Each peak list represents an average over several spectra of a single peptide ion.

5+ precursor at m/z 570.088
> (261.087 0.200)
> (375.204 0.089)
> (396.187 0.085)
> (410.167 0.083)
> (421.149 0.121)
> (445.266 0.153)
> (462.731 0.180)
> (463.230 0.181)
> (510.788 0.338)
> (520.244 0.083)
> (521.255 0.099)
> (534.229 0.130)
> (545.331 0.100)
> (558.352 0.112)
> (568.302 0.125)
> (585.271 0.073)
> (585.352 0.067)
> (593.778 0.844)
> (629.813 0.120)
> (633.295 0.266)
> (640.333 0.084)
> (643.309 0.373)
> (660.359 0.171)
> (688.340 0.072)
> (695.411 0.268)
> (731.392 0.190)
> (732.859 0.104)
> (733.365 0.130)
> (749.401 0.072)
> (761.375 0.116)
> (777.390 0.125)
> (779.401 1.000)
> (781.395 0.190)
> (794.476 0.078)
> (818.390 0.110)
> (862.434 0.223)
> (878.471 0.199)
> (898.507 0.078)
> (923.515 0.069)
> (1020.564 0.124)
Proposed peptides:
* RKPEEHFFDVPAEEDPEVHLGQLK (prob. 99%)
Molecular formula: C128H192N34O40
Monoisotopic mass: 2845.4035 Da
Annotation:
ion	m/z
y4	445.266
y5	558.352
y6	695.411
y7	794.476
y8	923.515
y9	1020.564
y9++	510.788
y10++	568.302
y13++	732.859
y14++	781.395
y14+++	521.255
b5	640.333
b6	777.390
b7++	462.731
b9++	593.778
b9+++	396.187
b10++	643.309
y12-H2O++	688.340
b9-NH3++	585.271
a6	749.401
int. FFD	410.167
int. PEVH	463.230
y13++ 13C	733.365

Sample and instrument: Species of origin: Zea mays. Fragmentation: CID.